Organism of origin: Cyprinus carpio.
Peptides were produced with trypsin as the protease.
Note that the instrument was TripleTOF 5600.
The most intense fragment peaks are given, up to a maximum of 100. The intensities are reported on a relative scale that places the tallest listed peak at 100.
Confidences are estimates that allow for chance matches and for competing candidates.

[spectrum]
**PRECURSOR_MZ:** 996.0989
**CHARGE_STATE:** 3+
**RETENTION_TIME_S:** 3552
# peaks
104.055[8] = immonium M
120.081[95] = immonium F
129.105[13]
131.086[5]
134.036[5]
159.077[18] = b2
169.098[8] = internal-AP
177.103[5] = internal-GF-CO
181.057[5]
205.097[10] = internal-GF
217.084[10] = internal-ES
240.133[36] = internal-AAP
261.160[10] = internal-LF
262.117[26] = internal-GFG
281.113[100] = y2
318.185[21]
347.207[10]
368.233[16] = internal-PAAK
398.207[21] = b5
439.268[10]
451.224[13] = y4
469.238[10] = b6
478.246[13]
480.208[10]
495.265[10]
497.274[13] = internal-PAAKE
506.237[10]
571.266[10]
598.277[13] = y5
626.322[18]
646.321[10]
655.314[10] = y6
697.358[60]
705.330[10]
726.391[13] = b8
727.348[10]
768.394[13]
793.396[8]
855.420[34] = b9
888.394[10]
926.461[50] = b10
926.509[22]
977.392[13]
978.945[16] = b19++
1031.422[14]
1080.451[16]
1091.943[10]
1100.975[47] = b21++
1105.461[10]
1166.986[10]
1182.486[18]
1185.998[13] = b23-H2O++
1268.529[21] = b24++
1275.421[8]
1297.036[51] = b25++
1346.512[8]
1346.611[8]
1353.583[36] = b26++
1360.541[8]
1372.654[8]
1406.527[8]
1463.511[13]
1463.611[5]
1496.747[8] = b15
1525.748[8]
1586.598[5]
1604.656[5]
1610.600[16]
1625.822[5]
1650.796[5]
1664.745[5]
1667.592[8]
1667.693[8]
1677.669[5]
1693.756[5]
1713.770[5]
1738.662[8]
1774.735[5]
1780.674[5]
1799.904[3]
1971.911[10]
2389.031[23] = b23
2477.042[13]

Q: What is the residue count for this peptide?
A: A total of 28 residues.

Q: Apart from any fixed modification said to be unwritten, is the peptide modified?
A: No, none to report.

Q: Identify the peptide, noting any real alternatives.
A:
- SAAPAAKEEAPKEESEESDEDMGFGLFD (confident, 99%)

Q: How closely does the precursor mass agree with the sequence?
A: The expected m/z is 996.0976, making the error +1.3 ppm.

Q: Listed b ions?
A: b2, b5, b6, b8, b9, b10, b15, b19, b21, b23, b24, b25 and b26.

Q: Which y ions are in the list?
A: y2, y4, y5 and y6.

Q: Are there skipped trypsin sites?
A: Number missed: 2, directly after K7 and K12.